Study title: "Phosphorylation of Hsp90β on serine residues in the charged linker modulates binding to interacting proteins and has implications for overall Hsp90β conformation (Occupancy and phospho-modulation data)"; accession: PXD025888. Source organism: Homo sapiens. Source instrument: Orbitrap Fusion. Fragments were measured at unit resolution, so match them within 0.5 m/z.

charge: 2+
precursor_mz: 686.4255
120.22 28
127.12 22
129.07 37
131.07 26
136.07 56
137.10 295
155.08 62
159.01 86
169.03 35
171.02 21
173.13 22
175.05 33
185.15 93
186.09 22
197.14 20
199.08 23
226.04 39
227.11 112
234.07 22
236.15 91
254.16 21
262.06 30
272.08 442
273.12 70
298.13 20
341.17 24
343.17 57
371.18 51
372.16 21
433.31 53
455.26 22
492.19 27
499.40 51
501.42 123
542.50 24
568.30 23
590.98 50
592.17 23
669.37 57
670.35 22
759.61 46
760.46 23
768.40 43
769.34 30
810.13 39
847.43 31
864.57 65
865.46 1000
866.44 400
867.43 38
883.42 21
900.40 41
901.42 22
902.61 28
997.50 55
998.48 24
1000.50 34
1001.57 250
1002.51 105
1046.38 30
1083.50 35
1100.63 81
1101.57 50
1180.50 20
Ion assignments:
  185.15 y1 +R(+10)
  341.17 y3 +VG
  455.26 y4 +N
  568.30 y5 +I
  669.37 y6 +T
  768.40 y7 +V
  865.46 y8 +P
  433.31 y8²⁺
  1001.57 y9 +K(+8)
  501.42 y9²⁺
  1100.63 y10 +V
  159.01 b2 +SA
  272.08 b3 +L
  371.18 b4 +V
  847.43 y8-H2O
  254.16 b3-H2O
  131.07 a2
  343.17 a4
  670.35 y6 M+1
  866.44 y8 M+1
  1002.51 y9 M+1
  1101.57 y10 M+1
Interpretation: SALVK(+8)PVTINVGR(+10)
Probability: 0.99
Mods: a heavy SILAC label on K5 and a heavy SILAC label on R13
Matched intensity: 63%
Cleavages seen: 10 of 12
From protein: Probable ATP-dependent RNA helicase DDX41 (DDX41, Q9UJV9)
Measured neutral mass: 1370.836 Da
Stretches of unproven order: S1-A2, V11-G12